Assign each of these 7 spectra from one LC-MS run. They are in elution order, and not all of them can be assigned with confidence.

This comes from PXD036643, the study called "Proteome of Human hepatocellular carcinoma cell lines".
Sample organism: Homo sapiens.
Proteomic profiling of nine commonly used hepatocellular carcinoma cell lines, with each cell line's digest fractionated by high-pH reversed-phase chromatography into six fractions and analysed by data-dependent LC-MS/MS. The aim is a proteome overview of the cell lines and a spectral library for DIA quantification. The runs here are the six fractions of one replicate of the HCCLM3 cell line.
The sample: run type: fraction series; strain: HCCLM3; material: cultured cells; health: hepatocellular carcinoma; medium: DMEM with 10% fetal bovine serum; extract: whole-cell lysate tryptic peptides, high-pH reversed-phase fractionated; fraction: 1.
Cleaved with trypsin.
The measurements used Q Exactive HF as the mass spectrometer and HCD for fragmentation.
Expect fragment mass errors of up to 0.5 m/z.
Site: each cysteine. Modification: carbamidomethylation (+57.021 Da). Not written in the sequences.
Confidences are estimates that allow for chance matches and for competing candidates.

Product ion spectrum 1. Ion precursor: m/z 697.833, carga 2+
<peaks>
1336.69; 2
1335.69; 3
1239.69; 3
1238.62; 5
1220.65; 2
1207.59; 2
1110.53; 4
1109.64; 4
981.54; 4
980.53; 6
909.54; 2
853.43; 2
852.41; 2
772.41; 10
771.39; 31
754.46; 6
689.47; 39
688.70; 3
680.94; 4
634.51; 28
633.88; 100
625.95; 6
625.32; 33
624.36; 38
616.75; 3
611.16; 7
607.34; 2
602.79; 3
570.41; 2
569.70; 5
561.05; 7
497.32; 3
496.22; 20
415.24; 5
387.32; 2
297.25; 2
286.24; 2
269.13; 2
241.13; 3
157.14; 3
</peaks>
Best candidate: REEAAVDAQQQK plus a sodium ion in place of a proton (+21.982 Da), site not determined (prob. 90%)
Fragment ions: 269.13 [b2-NH3] | 286.24 [b2] | 387.32 [a3] | 415.24 [b3] | 909.54 [y8] | 980.53 [y9] | 981.54 [y9 isotope] | 1109.64 [y10] | 1238.62 [y11] | 1239.69 [y11 isotope]

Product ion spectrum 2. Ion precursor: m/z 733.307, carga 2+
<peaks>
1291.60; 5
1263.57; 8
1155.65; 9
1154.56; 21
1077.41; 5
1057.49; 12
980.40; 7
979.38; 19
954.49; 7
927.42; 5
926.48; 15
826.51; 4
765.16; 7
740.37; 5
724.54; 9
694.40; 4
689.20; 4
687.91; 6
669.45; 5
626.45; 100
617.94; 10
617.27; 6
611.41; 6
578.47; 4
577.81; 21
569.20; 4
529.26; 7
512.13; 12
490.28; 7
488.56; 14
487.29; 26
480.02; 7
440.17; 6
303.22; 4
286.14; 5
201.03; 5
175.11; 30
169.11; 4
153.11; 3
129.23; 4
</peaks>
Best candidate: VDCDQHSDIAQR and a sodium ion in place of a proton (+21.982 Da), position not fixed by the fragments (prob. 90%)
Fragment ions: 175.11 [y1] | 286.14 [y2-NH3] | 303.22 [y2] | 487.29 [y4] | 490.28 [b8++] | 512.13 [b4] | 617.27 [y10-H2O++] | 626.45 [y10++] | 689.20 [y6] | 724.54 [parent-H2O++] | 826.51 [y7] | 954.49 [y8] | 979.38 [b8] | 980.40 [b8 isotope] | 1263.57 [a11] | 1291.60 [b11]

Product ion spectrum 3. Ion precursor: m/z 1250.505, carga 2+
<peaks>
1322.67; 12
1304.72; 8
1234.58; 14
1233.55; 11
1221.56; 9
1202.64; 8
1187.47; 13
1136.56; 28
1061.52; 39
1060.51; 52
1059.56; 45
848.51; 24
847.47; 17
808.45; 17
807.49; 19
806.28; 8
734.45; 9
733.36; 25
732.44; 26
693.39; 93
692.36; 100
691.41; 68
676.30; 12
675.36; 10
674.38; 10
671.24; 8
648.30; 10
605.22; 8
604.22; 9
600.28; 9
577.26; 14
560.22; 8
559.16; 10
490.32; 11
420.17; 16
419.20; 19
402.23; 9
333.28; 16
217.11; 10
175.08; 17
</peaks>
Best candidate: SDTDTGVCSGTDEDPDDKN(+0.98)APFR (prob. 70%) or other (prob. 30%)
Fragment ions: 175.08 [a2 or y1] | 402.23 [y3-NH3] | 419.20 [b4 or y3] | 490.32 [y4] | 559.16 [b6-H2O] | 577.26 [b6] | 648.30 [a7] | 676.30 [b7] | 848.51 [y7] | 1060.51 [y9] | 1061.52 [y9 isotope] | 1304.72 [y11]

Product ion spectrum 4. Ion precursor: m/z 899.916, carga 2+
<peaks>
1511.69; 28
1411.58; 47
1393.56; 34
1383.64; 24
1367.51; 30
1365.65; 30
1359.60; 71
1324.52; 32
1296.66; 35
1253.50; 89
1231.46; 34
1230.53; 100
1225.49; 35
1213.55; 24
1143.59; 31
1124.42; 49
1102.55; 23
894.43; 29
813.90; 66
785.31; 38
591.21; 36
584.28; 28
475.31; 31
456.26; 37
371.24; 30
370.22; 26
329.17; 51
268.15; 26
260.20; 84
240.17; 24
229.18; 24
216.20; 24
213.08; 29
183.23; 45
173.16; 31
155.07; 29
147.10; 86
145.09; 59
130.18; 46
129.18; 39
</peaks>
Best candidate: TAGPLESSETEEASQLK with a sodium ion in place of a proton (+21.982 Da); the site is not settled (prob. 90%)
Fragment ions: 129.18 [y1-H2O] | 145.09 [a2] | 147.10 [y1] | 155.07 [b2-H2O] | 173.16 [b2] | 213.08 [b3-NH3] | 260.20 [y2] | 370.22 [y3-H2O] | 371.24 [y3-NH3] | 475.31 [y4] | 785.31 [y14++] | 813.90 [y15++] | 894.43 [b9] | 1124.42 [b11] | 1143.59 [y10] | 1213.55 [y11-NH3] | 1230.53 [y11] | 1231.46 [y11 isotope] | 1253.50 [b12] | 1324.52 [b13] | 1359.60 [y12] | 1383.64 [a14] | 1393.56 [b14-H2O] | 1411.58 [b14] | 1511.69 [a15]

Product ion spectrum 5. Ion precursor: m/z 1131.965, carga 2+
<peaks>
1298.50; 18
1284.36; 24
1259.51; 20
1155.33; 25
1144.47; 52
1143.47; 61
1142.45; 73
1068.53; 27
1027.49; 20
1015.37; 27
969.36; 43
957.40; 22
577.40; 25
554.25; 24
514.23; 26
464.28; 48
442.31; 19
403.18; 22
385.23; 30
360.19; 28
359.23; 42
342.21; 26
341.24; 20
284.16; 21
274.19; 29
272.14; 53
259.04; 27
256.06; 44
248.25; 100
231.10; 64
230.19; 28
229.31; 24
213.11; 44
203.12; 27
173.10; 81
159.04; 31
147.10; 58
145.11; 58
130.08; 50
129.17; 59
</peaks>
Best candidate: no reliable match

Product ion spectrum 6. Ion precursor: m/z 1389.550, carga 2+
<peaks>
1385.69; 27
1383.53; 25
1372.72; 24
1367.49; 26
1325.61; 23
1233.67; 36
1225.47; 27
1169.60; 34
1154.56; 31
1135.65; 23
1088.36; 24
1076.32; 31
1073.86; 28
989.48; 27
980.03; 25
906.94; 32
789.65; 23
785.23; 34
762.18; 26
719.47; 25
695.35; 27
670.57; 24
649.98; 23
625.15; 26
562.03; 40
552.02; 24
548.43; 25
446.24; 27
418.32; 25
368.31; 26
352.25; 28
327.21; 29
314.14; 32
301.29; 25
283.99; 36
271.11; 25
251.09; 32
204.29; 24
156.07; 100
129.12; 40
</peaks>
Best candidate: not identified

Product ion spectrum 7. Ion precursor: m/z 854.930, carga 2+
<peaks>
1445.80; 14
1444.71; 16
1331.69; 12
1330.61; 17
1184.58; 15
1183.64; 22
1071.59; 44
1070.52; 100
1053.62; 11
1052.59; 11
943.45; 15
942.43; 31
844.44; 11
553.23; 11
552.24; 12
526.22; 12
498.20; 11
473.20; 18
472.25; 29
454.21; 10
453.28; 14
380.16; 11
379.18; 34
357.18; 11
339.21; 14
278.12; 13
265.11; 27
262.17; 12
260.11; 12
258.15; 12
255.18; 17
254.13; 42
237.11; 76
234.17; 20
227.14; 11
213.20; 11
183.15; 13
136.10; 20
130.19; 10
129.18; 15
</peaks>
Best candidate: TYNFLPEFLVSTQK and a sodium ion in place of a proton (+21.982 Da), position not fixed by the fragments (prob. 40%) or other (prob. 60%)
Fragment ions: 129.18 [y1-H2O] | 136.10 [immonium Y] | 237.11 [a2] | 258.15 [y2-NH3] | 265.11 [b2] | 379.18 [b3] | 380.16 [b3 isotope] | 498.20 [a4] | 526.22 [b4] | 1052.59 [y9-H2O] | 1070.52 [y9] | 1071.59 [y9 isotope] | 1183.64 [y10] | 1184.58 [y10 isotope] | 1330.61 [y11] | 1331.69 [y11 isotope] | 1444.71 [y12] | 1445.80 [y12 isotope]